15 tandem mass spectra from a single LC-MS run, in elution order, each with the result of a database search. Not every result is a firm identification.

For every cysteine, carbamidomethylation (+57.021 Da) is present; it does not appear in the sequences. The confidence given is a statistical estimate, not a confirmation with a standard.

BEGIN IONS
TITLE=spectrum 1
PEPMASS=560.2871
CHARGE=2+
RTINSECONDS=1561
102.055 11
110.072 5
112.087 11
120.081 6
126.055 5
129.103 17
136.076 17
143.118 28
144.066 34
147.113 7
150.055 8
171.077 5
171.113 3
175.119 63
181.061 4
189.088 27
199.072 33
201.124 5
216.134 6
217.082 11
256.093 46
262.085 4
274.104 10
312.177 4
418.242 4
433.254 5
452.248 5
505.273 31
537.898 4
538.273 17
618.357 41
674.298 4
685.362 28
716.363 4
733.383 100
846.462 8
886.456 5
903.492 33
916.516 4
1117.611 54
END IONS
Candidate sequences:
  DTGIDLSKDR, almost certain, 99%
Error: +2.6 ppm
Intensity explained: 66%
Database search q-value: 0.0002
Neutral mass: 1118.560 Da
Annotated peaks:
  112.087 imm R-NH3
  143.118 int(GI-CO)
  171.113 int(GI)
  175.119 y1
  189.088 a2
  199.072 b2-H2O
  201.124 int(LS)
  216.134 int(SK)
  217.082 b2
  256.093 b3-H2O
  274.104 b3
  418.242 y3
  452.248 y8 2+
  505.273 y4
  618.357 y5
  716.363 y6-NH3
  733.383 y6
  846.462 y7
  886.456 y8-NH3
  903.492 y8

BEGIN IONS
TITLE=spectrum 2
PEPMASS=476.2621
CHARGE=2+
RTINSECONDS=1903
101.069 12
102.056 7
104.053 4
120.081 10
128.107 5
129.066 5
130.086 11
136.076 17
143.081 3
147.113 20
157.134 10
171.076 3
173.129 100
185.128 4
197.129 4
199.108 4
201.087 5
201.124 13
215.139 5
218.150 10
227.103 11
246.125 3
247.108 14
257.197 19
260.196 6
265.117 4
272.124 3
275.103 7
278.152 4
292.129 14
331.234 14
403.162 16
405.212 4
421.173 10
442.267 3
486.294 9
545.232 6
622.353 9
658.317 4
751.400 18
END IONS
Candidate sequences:
  SLEYQLAK, almost certain, 99%
Error: +2.5 ppm
Intensity explained: 65%
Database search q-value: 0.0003
Neutral mass: 950.510 Da
Annotated peaks:
  102.056 imm E
  130.086 y1-NH3
  136.076 imm Y
  147.113 y1
  157.134 int(LA-CO)
  173.129 a2
  185.128 int(LA)
  201.124 b2
  218.150 y2
  292.129 int(YQ)
  331.234 y3
  403.162 int(EYQ-H2O)
  405.212 int(YQL)
  421.173 int(EYQ)
  442.267 y4-NH3
  622.353 y5
  751.400 y6

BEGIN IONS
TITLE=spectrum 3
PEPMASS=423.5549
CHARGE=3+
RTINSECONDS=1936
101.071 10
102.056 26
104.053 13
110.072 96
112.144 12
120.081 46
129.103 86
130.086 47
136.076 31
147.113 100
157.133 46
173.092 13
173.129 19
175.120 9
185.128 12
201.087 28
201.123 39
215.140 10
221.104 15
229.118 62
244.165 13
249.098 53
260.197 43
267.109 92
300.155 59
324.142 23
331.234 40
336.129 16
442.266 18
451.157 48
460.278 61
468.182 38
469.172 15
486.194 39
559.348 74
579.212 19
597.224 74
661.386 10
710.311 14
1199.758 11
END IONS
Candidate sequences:
  EHSDQIVEALK, almost certain, 99%
Error: +1.6 ppm
Intensity explained: 83%
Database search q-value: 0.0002
Neutral mass: 1267.643 Da
Annotated peaks:
  101.071 imm Q
  102.056 a1
  110.072 imm H
  129.103 y1-H2O
  130.086 y1-NH3
  147.113 y1
  157.133 int(AL-CO)
  173.092 int(EA-CO)
  185.128 int(AL)
  201.087 int(EA)
  201.123 int(VE-CO)
  229.118 int(VE)
  249.098 b2-H2O
  260.197 y2
  267.109 b2
  300.155 int(VEA)
  331.234 y3
  336.129 b3-H2O
  442.266 y4-H2O
  451.157 b4-H2O
  460.278 y4
  468.182 int(HSDQ)
  469.172 b4
  559.348 y5
  579.212 b5-H2O
  597.224 b5
  710.311 b6

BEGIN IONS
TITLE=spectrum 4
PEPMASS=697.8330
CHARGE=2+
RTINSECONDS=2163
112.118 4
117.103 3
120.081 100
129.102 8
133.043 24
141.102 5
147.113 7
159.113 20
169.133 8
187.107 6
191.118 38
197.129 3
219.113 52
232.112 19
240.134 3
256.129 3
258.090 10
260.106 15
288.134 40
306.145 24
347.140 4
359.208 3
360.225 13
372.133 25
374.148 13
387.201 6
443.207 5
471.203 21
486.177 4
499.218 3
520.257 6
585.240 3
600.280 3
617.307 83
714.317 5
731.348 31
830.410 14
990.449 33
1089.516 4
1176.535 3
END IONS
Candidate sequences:
  FASVCVNPCNVK, almost certain, 99%
Error: +2.3 ppm
Intensity explained: 93%
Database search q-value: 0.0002
Neutral mass: 1393.651 Da
Annotated peaks:
  120.081 imm F
  129.102 y1-H2O
  133.043 imm C(cam)
  147.113 y1
  159.113 int(SV-CO)
  187.107 int(SV)
  191.118 a2
  219.113 b2
  232.112 int(VC-CO)
  258.090 int(PC)
  260.106 int(VC)
  288.134 b3-H2O
  306.145 b3
  347.140 int(SVC)
  360.225 y3
  372.133 int(NPC)
  374.148 int(CVN)
  387.201 b4-H2O
  471.203 int(CVNP)
  486.177 int(NPCN)
  520.257 y4
  600.280 y5-NH3
  617.307 y5
  714.317 y6-NH3
  731.348 y6
  830.410 y7
  990.449 y8
  1089.516 y9

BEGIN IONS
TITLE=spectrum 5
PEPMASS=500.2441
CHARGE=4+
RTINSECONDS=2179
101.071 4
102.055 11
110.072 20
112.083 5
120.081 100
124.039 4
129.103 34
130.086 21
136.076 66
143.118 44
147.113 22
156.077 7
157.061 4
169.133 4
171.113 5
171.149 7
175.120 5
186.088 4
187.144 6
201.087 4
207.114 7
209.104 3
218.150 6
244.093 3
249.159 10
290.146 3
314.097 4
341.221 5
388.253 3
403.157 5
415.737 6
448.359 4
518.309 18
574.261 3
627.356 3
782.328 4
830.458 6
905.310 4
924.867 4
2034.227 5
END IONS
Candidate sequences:
  GLFSNEAGM[Oxidation]GSTPHAHAVAK, highly likely, 90%
Error: +2.4 ppm
Intensity explained: 60%
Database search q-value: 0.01
Neutral mass: 1996.947 Da
Annotated peaks:
  102.055 imm E
  110.072 imm H
  120.081 imm F
  129.103 y1-H2O
  130.086 y1-NH3
  143.118 a2
  147.113 y1
  171.113 b2
  201.087 int(EA)
  209.104 int(HA)
  218.150 y2
  244.093 int(NE)
  388.253 y4
  415.737 y8 2+
  830.458 y8

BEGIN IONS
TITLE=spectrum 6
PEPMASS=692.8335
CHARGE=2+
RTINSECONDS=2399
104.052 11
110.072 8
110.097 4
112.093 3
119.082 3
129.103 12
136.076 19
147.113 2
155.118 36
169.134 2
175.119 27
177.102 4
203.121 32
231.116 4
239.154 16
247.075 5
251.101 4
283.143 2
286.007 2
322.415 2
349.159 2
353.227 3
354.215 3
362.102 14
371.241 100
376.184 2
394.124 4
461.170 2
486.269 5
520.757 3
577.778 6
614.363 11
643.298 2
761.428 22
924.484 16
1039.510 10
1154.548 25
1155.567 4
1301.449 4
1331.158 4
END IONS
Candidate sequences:
  VMDDYFKDPVR, almost certain, 99%
Error: +2.3 ppm
Intensity explained: 73%
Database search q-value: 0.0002
Neutral mass: 1383.652 Da
Annotated peaks:
  104.052 imm M
  136.076 imm Y
  175.119 y1
  203.121 a2
  231.116 b2
  247.075 int(MD)
  353.227 y3-H2O
  354.215 y3-NH3
  362.102 int(MDD)
  371.241 y3
  394.124 int(DDY)
  461.170 b4
  486.269 y4
  577.778 y9 2+
  614.363 y5
  643.298 y10 2+
  761.428 y6
  924.484 y7
  1039.510 y8
  1154.548 y9

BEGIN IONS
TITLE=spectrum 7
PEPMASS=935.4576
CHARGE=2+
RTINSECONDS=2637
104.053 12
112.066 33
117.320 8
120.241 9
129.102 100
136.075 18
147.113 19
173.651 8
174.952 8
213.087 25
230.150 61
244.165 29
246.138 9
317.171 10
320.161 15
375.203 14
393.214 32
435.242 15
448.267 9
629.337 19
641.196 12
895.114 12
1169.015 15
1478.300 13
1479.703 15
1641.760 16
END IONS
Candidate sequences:
  TKYPDYTGSIDWAQPK, highly likely, 90%
Error: +3.3 ppm
Intensity explained: 54%
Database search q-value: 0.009
Neutral mass: 1868.901 Da
Annotated peaks:
  129.102 y1-H2O
  136.075 imm Y
  147.113 y1
  230.150 b2
  244.165 y2
  375.203 b3-H2O
  393.214 b3
  629.337 y5

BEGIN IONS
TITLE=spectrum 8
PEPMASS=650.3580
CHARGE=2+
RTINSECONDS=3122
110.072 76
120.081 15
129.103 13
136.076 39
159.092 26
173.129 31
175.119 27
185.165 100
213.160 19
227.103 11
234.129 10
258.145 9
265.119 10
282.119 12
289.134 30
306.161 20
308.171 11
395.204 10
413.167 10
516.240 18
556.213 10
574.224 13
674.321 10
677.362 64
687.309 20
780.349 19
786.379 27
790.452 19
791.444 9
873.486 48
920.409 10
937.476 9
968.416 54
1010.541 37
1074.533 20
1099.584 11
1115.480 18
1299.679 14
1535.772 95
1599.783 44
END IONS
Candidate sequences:
  SLGALLAHFENK, highly likely, 90%
Error: +2.4 ppm
Intensity explained: 16%
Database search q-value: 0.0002
Neutral mass: 1298.701 Da
Annotated peaks:
  110.072 imm H
  120.081 imm F
  129.103 y1-H2O
  173.129 a2
  258.145 b3
  674.321 y5
  1099.584 y10
Apparently also in the isolation window: WFGMTYPEDR (2+), giving y1 175.119, y4 516.240, y6 780.349, y8 968.416, y9 1115.480

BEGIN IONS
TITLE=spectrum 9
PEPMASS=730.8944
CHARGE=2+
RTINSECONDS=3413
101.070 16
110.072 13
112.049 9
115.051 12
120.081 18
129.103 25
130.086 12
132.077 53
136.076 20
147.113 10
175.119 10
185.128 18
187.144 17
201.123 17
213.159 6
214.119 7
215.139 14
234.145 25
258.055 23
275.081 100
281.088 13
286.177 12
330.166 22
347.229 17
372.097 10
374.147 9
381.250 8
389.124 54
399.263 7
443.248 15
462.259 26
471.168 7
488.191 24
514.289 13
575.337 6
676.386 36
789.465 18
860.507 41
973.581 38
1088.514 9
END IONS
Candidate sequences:
  NCNVIAITIDLSK, almost certain, 99%
Error: +2.6 ppm
Intensity explained: 76%
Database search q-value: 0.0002
Neutral mass: 1459.774 Da
Annotated peaks:
  129.103 y1-H2O
  130.086 y1-NH3
  147.113 y1
  185.128 int(IA)
  187.144 int(IT-CO)
  201.123 int(LS)
  213.159 int(VI)
  214.119 int(NV)
  215.139 int(IT)
  234.145 y2
  258.055 b2-NH3
  275.081 b2
  286.177 int(AIT)
  330.166 int(TID)
  347.229 y3
  372.097 b3-NH3
  374.147 int(CNV)
  389.124 b3
  399.263 int(IAIT)
  443.248 int(ITID)
  462.259 y4
  471.168 b4-NH3
  488.191 b4
  575.337 y5
  676.386 y6
  789.465 y7
  860.507 y8
  973.581 y9

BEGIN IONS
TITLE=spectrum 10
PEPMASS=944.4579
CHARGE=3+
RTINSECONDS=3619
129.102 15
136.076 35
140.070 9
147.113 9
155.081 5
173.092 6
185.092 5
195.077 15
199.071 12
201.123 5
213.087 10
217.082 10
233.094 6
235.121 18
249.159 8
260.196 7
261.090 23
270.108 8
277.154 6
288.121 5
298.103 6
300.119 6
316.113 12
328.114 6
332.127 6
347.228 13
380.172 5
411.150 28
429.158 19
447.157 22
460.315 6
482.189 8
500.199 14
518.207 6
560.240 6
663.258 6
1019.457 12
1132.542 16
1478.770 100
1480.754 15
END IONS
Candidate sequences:
  ETDTAYIMEADLPGYTEKDVEISLK, highly likely, 90%
Error: +1.7 ppm
Intensity explained: 73%
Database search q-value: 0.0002
Neutral mass: 2830.352 Da
Annotated peaks:
  129.102 y1-H2O
  136.076 imm Y
  147.113 y1
  155.081 int(PG)
  173.092 int(TA)
  199.071 int(TD-H2O)
  201.123 int(IS)
  213.087 b2-H2O
  217.082 int(TD)
  233.094 int(ME-CO)
  249.159 int(YI-CO)
  260.196 y2
  261.090 int(ME)
  270.108 int(DTA-H2O)
  277.154 int(YI)
  288.121 int(DTA)
  298.103 int(EAD-H2O)
  316.113 int(EAD)
  328.114 b3-H2O
  332.127 int(MEA)
  347.228 y3
  429.158 b4-H2O
  447.157 int(MEAD)
  460.315 y4
  500.199 b5-H2O
  518.207 b5
  663.258 b6-H2O
  1478.770 y13

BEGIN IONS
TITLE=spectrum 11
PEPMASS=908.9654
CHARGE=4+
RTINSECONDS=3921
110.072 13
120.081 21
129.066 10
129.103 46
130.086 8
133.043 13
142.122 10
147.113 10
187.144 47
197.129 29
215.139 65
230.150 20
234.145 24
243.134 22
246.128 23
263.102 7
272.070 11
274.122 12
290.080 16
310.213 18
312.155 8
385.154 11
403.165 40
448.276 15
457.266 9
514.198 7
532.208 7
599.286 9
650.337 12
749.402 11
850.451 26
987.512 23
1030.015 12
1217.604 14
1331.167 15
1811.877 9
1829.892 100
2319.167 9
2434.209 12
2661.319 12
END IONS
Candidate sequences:
  ITIECLELGAVDFITKPSGSESANLHTVSDTLSK, highly likely, 90%
Error: +0.9 ppm
Intensity explained: 97%
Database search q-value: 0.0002
Neutral mass: 3631.832 Da
Annotated peaks:
  110.072 imm H
  120.081 imm F
  129.066 int(GA)
  129.103 y1-H2O
  130.086 y1-NH3
  133.043 imm C(cam)
  147.113 y1
  187.144 a2
  197.129 b2-H2O
  215.139 b2
  230.150 int(TK)
  234.145 y2
  243.134 int(IE)
  246.128 int(CL-CO)
  263.102 int(DF)
  272.070 int(EC-H2O)
  274.122 int(CL)
  290.080 int(EC)
  310.213 b3-H2O
  385.154 int(IEC-H2O)
  403.165 int(IEC)
  448.276 y4
  457.266 b4
  532.208 int(ECLE)
  599.286 b5-H2O
  650.337 y6
  749.402 y7
  850.451 y8
  987.512 y9
  1030.015 y20 2+
  1217.604 y23 2+
  1331.167 y26 2+
  1811.877 y18-H2O
  1829.892 y18
  2319.167 y22
  2434.209 y23
  2661.319 y26

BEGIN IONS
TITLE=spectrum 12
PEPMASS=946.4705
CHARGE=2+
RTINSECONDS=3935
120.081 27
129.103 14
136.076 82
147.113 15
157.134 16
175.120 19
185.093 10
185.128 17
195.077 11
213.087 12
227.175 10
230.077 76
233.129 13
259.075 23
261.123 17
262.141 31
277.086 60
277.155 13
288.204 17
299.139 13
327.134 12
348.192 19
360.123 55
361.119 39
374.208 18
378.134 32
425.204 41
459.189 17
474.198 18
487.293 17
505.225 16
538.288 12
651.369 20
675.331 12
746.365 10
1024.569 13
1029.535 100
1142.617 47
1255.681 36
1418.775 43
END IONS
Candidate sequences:
  AIYYVNQFFAGIGGEDK, highly likely, 90%
Error: +5.9 ppm
Intensity explained: 24%
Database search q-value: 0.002
Neutral mass: 1890.926 Da
Annotated peaks:
  120.081 imm F
  129.103 y1-H2O
  136.076 imm Y
  147.113 y1
  157.134 a2
  185.128 b2
  262.141 y2
  348.192 b3
  505.225 y5
  675.331 y7
  746.365 y8
Apparently also in the isolation window: M[Oxidation]ETVFENPYILIYDK (2+), giving b2 277.086, b3 378.134, y3 425.204, y4 538.288, y5 651.369, y8 1024.569

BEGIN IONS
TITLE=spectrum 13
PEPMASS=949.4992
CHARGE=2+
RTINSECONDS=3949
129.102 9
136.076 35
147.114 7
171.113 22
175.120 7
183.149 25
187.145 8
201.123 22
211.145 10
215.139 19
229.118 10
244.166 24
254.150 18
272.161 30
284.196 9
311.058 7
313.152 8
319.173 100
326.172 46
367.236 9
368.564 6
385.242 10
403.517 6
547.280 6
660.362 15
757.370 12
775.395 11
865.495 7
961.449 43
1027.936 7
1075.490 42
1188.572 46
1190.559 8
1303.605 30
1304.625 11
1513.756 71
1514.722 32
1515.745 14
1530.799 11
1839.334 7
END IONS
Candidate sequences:
  IGLTPLDLNGEDIIDGSR, almost certain, 99%
Error: +2.4 ppm
Intensity explained: 76%
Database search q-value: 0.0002
Neutral mass: 1896.984 Da
Annotated peaks:
  171.113 b2
  175.120 y1
  183.149 int(PL-CO)
  187.145 int(LT-CO)
  201.123 int(LD-CO)
  211.145 int(PL)
  215.139 int(LT)
  229.118 int(LD)
  254.150 int(GLT-H2O)
  272.161 int(GLT)
  284.196 b3
  319.173 y3
  326.172 int(PLD)
  367.236 b4-H2O
  385.242 b4
  547.280 y5
  660.362 y6
  757.370 y14 2+
  775.395 y7
  961.449 y9
  1075.490 y10
  1188.572 y11
  1303.605 y12
  1513.756 y14

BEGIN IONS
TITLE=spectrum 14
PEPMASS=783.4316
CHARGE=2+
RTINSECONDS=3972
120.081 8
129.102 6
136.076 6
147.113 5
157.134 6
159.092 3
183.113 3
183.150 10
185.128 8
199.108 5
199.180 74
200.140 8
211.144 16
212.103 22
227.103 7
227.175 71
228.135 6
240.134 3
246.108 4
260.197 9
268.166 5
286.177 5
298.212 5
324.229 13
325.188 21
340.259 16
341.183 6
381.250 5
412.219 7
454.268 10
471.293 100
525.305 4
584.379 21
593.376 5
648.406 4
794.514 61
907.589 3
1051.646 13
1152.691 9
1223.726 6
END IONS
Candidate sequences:
  [Gln->pyro-Glu]-QIAINAGLDGAVIAEK, about even, 60%
Neutral mass: 1564.849 Da
Annotated peaks:
  129.102 y1-H2O
  147.113 y1
  268.166 a3
Apparently also in the isolation window: LILATGSLPILPNIK (2+), giving b2 227.175, y2 260.197, b3 340.259, y4 471.293, y5 584.379, y7 794.514, y10 1051.646, y11 1152.691

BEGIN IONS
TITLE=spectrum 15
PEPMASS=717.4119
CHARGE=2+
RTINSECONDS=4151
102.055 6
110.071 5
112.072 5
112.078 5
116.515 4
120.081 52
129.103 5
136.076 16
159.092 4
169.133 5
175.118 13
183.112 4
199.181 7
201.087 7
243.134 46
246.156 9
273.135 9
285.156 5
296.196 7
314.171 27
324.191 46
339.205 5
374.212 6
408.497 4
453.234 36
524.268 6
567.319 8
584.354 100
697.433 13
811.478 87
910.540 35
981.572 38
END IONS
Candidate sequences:
  [Gln->pyro-Glu]-QVLEAVNLPLQAR, almost certain, 99%
Error: +3.8 ppm
Intensity explained: 80%
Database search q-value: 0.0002
Neutral mass: 1432.809 Da
Annotated peaks:
  102.055 imm E
  175.118 y1
  183.112 a2
  201.087 int(EA)
  243.134 int(LE)
  246.156 y2
  285.156 int(AVN)
  296.196 a3
  314.171 int(LEA)
  324.191 b3
  374.212 y3
  453.234 b4
  524.268 b5
  567.319 y5-NH3
  584.354 y5
  697.433 y6
  811.478 y7
  910.540 y8
  981.572 y9

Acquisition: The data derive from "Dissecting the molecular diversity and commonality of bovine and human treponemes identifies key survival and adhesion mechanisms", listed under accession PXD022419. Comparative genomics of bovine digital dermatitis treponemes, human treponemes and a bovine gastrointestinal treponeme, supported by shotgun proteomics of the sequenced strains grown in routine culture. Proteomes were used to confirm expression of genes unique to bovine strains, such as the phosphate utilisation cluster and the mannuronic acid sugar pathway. Experimental condition: organism: Treponema pedis; material: cell pellet. Proteolytic enzyme: trypsin. Acquisition was done on Q Exactive.